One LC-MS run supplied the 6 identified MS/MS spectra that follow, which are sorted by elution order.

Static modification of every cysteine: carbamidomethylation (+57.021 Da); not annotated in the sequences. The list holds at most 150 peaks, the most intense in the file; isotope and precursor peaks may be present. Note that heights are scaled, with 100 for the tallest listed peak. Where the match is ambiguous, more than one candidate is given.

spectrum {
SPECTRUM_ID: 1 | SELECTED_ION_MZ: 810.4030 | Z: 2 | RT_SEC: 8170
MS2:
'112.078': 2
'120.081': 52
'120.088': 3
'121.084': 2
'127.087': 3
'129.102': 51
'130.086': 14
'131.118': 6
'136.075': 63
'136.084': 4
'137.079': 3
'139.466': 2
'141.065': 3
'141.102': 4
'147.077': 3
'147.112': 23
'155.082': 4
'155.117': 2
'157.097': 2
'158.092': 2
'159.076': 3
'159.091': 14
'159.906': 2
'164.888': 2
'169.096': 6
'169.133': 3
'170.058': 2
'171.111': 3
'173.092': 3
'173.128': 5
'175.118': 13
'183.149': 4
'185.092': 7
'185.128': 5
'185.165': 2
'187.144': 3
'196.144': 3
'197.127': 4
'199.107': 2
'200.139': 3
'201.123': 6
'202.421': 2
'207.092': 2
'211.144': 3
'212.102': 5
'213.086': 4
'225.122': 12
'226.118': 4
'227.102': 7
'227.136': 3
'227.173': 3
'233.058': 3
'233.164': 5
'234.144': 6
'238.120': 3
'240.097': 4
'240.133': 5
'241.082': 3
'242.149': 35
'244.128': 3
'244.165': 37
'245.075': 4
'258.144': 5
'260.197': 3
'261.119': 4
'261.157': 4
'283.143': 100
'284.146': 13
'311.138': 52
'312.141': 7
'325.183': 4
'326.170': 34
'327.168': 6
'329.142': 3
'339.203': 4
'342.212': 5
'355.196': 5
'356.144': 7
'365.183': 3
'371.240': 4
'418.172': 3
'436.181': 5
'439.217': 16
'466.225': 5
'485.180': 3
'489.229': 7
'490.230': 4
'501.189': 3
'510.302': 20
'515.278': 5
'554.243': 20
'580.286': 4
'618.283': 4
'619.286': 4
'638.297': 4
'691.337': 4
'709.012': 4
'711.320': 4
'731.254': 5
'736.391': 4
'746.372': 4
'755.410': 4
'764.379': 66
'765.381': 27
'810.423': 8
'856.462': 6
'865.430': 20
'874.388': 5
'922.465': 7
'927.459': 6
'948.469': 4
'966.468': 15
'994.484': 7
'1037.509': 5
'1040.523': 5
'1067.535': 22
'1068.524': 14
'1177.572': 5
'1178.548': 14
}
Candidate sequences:
- YFLQTTTPLDYEK at M+1 (confidence 0.90)
Monoisotopic mass: 1617.7926 Da
Observed mass: 1618.791 Da (M+1 peak)
Residues whose order the peaks leave open: Y1-F2, L3-Q4, P8-L9, Y11-E12
Fragment assignments: 120.081 -> immonium F; 121.084 -> immonium F 13C; 129.102 -> y(1)-H2O+; 130.086 -> y(1)-NH3+; 136.075 -> immonium Y; 137.079 -> immonium Y 13C; 147.112 -> y(1)+; 171.111 -> int. TP-CO; 183.149 -> int. PL-CO; 199.107 -> int. TP; 211.144 -> int. PL; 233.164 -> int. FL-CO; 242.149 -> int. LQ; 258.144 -> y(2)-H2O+; 261.157 -> int. FL; 283.143 -> a(2)+; 284.146 -> a(2)+ 13C; 311.138 -> b(2)+; 312.141 -> b(2)+ 13C; 326.170 -> int. PLD; 439.217 -> y(3)+; 554.243 -> y(4)+; 746.372 -> y(6)-H2O+; 764.379 -> y(6)+; 765.381 -> y(6)+ 13C; 865.430 -> y(7)+; 948.469 -> y(8)-H2O+; 966.468 -> y(8)+; 1067.535 -> y(9)+; 1177.572 -> y(10)-H2O+; 1178.548 -> y(10)-NH3+

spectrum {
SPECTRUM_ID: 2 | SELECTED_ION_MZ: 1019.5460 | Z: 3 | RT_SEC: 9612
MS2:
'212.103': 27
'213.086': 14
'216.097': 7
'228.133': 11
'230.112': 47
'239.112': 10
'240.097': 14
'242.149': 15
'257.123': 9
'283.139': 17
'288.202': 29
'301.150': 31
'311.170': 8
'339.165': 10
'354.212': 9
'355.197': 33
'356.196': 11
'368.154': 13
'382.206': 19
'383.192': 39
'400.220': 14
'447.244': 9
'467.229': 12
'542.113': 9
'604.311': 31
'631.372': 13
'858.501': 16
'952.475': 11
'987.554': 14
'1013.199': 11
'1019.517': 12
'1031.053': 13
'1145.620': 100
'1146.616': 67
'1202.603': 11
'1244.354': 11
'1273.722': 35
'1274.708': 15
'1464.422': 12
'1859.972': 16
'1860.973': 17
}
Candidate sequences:
- QTAVLQQQVTVNTEELKGTEVQLTELR at M+1 (confidence 0.90)
Monoisotopic mass: 3054.6197 Da
Observed mass: 3055.616 Da (M+1 peak)
Residues whose order the peaks leave open: Q1-T2, L5-V11, N12-L16, G18-T19, V21-Q22, L23-E25, L26-R27
Fragment assignments: 212.103 -> b(2)-H2O+; 213.086 -> b(2)-NH3+; 216.097 -> int. NT; 228.133 -> int. QV; 230.112 -> b(2)+; 242.149 -> int. LQ; 257.123 -> int. QQ; 283.139 -> b(3)-H2O+; 288.202 -> y(2)+; 301.150 -> b(3)+; 382.206 -> b(4)-H2O+; 383.192 -> b(4)-NH3+; 400.220 -> b(4)+; 631.372 -> y(5)+; 858.501 -> y(7)+; 987.554 -> y(8)+; 1013.199 -> prec-H2O+++; 1145.620 -> y(10)+; 1146.616 -> y(10)+ 13C; 1273.722 -> y(11)+; 1859.972 -> y(16)+; 1860.973 -> y(16)+ 13C

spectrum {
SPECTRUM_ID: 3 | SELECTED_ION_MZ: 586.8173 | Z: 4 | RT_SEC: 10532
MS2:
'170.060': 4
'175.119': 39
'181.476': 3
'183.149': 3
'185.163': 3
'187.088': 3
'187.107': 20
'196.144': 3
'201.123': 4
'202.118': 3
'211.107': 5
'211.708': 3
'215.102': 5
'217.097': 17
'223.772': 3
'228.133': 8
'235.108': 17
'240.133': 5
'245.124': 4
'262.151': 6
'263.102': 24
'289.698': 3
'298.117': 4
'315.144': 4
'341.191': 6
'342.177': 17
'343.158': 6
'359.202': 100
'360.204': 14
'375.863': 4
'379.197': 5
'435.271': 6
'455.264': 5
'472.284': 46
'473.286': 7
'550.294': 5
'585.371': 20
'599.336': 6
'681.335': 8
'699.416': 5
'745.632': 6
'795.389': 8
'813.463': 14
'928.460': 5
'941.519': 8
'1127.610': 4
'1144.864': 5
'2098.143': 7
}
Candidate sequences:
- FDVQLKDLEKWQNNLLPSR at M+1 (confidence 0.90)
Monoisotopic mass: 2342.2383 Da
Observed mass: 2343.240 Da (M+1 peak)
Residues whose order the peaks leave open: F1-D2, V3-K10, N14-L15
Fragment assignments: 175.119 -> y(1)+; 187.107 -> int. DV-CO; 215.102 -> int. DV; 228.133 -> y(4)-NH3++; 235.108 -> a(2)+; 245.124 -> y(2)-NH3+; 262.151 -> y(2)+; 263.102 -> b(2)+; 315.144 -> int. WQ; 341.191 -> y(3)-H2O+; 342.177 -> y(3)-NH3+; 343.158 -> int. DVQ; 359.202 -> y(3)+; 360.204 -> y(3)+ 13C; 455.264 -> y(4)-NH3+; 472.284 -> y(4)+; 473.286 -> y(4)+ 13C; 699.416 -> y(6)+; 813.463 -> y(7)+; 941.519 -> y(8)+; 1127.610 -> y(9)+

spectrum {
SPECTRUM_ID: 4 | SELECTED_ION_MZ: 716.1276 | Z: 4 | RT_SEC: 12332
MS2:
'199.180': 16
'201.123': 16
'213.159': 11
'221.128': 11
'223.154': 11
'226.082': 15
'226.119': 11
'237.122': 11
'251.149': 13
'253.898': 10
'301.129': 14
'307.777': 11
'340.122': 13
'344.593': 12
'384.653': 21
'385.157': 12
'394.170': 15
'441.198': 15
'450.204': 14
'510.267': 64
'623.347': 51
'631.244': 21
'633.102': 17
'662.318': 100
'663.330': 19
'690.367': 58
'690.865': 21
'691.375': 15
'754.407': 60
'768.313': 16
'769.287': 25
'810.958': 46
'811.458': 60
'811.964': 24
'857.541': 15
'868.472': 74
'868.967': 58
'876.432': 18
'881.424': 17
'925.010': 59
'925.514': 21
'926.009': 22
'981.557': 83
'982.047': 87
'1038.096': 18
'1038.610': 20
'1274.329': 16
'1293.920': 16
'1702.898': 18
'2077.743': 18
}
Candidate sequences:
- QNNEYHILLDIKTRLEQEIATYR at M+1 (confidence 0.90)
Monoisotopic mass: 2859.4879 Da
Observed mass: 2860.481 Da (M+1 peak)
Residues whose order the peaks leave open: Q1-H6, T13-E18, A20-R23
Fragment assignments: 223.154 -> int. HI-CO; 226.082 -> b(2)-NH3+; 251.149 -> int. HI; 301.129 -> int. YH; 340.122 -> b(3)-NH3+; 384.653 -> b(6)-H2O++; 385.157 -> b(6)-H2O++ 13C; 441.198 -> b(7)-H2O++; 450.204 -> b(7)++; 510.267 -> y(4)+; 623.347 -> y(5)+; 631.244 -> b(5)-H2O+; 690.367 -> y(11)++; 690.865 -> y(11)++ 13C; 754.407 -> y(12)++; 768.313 -> b(6)-H2O+; 769.287 -> b(6)-NH3+; 810.958 -> y(13)++; 811.458 -> y(13)++ 13C; 811.964 -> y(13)++ 13C2; 868.472 -> y(14)++; 868.967 -> y(14)++ 13C; 925.010 -> y(15)++; 925.514 -> y(15)++ 13C; 926.009 -> y(15)++ 13C2; 981.557 -> y(16)++; 1038.096 -> y(17)++

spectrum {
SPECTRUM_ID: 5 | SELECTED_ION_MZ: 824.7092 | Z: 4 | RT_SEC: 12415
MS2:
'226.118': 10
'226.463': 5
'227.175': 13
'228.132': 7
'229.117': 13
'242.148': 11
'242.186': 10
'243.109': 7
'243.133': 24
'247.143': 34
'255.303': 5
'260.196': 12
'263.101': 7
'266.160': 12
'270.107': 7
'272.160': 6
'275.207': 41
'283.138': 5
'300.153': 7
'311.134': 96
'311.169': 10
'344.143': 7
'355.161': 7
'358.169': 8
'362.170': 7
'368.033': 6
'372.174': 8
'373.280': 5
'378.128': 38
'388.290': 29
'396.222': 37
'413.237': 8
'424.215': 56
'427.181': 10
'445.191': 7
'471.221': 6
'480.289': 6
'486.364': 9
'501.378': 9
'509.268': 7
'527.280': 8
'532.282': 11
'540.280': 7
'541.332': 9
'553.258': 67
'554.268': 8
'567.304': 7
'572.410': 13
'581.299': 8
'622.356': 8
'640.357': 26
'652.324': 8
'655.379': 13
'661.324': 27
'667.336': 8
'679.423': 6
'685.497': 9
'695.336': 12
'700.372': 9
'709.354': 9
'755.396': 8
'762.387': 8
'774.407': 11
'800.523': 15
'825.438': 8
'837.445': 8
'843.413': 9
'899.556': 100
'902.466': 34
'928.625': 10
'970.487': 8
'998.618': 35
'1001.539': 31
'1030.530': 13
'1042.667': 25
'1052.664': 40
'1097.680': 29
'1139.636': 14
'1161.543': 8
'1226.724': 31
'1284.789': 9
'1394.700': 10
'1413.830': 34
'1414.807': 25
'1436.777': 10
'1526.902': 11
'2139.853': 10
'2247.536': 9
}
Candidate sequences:
- VFDDLTLHKTDLEIQIEELNKDLALLKK at M+1 (confidence 0.90)
Monoisotopic mass: 3293.8123 Da
Observed mass: 3294.808 Da (M+1 peak)
Residues whose order the peaks leave open: V1-F2, D4-Q15, E18-L19
Fragment assignments: 247.143 -> b(2)+; 275.207 -> y(2)+; 362.170 -> b(3)+; 388.290 -> y(3)+; 501.378 -> y(4)+; 572.410 -> y(5)+; 685.497 -> y(6)+; 800.523 -> y(7)+; 928.625 -> y(8)+; 1042.667 -> y(9)+; 1284.789 -> y(11)+; 1413.830 -> y(12)+; 1526.902 -> y(13)+

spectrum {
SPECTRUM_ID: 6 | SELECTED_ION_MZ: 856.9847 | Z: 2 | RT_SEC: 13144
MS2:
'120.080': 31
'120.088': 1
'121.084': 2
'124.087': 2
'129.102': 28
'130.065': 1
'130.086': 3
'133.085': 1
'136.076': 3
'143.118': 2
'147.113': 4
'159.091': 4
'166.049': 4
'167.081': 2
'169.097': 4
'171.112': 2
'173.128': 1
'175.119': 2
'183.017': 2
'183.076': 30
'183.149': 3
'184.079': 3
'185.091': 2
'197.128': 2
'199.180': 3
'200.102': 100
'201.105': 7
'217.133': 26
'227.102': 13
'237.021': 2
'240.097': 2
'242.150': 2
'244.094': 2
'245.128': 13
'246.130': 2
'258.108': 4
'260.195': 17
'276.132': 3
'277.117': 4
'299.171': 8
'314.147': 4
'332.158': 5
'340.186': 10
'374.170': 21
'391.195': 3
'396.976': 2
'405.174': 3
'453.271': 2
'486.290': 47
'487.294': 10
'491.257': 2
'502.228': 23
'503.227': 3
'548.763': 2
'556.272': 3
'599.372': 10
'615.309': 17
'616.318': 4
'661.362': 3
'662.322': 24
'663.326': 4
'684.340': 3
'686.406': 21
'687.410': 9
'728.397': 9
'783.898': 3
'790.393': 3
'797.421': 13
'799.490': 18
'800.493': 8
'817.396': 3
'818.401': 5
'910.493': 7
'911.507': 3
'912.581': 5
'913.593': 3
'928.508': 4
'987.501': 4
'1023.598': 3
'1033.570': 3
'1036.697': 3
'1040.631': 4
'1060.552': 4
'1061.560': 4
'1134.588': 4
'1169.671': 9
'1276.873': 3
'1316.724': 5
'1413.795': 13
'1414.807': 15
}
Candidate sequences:
- AQVPFEQILSLPELK at M+1 (confidence 0.90)
Monoisotopic mass: 1710.9556 Da
Observed mass: 1711.955 Da (M+1 peak)
Residues whose order the peaks leave open: A1-Q2, P4-F5, P12-E13
Fragment assignments: 120.080 -> immonium F; 121.084 -> immonium F 13C; 129.102 -> y(1)-H2O+; 130.086 -> y(1)-NH3+; 147.113 -> y(1)+; 183.076 -> b(2)-NH3+; 184.079 -> b(2)-NH3+ 13C; 197.128 -> int. VP; 200.102 -> b(2)+; 201.105 -> b(2)+ 13C; 217.133 -> int. PF-CO; 227.102 -> int. PE; 240.097 -> int. EQ-H2O; 242.150 -> int. QI; 245.128 -> int. PF; 246.130 -> int. PF 13C; 258.108 -> int. EQ; 260.195 -> y(2)+; 277.117 -> int. FE; 299.171 -> b(3)+; 340.186 -> int. LPE; 374.170 -> int. PFE; 405.174 -> int. FEQ; 453.271 -> int. LPEL; 486.290 -> y(4)+; 487.294 -> y(4)+ 13C; 502.228 -> int. PFEQ; 503.227 -> int. PFEQ 13C; 599.372 -> y(5)+; 615.309 -> int. PFEQI; 616.318 -> int. PFEQI 13C; 686.406 -> y(6)+; 687.410 -> y(6)+ 13C; 728.397 -> int. PFEQIL; 799.490 -> y(7)+; 800.493 -> y(7)+ 13C; 912.581 -> y(8)+; 1023.598 -> y(9)-NH3+; 1040.631 -> y(9)+; 1169.671 -> y(10)+; 1413.795 -> y(12)+; 1414.807 -> y(12)+ 13C

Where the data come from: Biological source: Homo sapiens. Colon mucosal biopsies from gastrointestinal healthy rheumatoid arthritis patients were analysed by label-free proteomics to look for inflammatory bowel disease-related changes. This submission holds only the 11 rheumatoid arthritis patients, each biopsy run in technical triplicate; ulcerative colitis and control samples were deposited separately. Sample conditions: material: colon mucosa biopsy; clinical group: rheumatoid arthritis, gastrointestinal healthy; method: label-free LC-MS/MS, Q Exactive Plus, positive DDA. Protease for the digest: trypsin. Fragmented using HCD.